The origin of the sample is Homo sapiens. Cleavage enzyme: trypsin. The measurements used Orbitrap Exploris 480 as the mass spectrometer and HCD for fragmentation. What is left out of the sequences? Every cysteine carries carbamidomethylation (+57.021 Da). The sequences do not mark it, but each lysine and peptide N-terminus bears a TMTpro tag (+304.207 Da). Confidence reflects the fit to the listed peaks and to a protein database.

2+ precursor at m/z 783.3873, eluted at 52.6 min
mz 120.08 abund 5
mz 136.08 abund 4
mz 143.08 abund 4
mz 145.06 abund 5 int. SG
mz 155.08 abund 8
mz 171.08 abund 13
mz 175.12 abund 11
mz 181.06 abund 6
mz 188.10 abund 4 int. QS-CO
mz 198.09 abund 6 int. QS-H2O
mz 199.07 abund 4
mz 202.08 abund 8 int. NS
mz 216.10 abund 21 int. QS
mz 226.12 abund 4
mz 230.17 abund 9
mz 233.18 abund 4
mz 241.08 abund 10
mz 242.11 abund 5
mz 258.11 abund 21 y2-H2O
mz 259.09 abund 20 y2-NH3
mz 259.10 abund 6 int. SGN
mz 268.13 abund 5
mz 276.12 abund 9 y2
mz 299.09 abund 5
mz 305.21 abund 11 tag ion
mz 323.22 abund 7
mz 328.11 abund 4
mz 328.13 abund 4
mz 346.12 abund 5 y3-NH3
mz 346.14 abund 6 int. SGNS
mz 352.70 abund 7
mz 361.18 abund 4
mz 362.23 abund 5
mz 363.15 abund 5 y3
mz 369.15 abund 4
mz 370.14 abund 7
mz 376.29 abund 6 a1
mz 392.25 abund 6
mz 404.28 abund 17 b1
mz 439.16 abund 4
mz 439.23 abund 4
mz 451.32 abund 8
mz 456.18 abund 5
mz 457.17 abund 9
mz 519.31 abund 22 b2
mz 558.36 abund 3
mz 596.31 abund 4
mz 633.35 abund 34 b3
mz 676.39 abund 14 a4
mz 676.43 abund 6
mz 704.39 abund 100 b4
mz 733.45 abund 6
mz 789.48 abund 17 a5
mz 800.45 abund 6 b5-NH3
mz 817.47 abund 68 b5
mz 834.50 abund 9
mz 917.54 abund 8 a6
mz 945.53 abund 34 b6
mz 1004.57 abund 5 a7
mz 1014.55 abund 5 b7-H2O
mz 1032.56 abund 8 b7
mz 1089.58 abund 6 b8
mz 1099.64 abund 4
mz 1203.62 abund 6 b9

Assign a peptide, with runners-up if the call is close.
{"VDNALQSGNSQE": 0.99}

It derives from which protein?
Immunoglobulin kappa constant (IGKC, P01834), residues 43 to 54 (other genes whose proteins hold it: 1).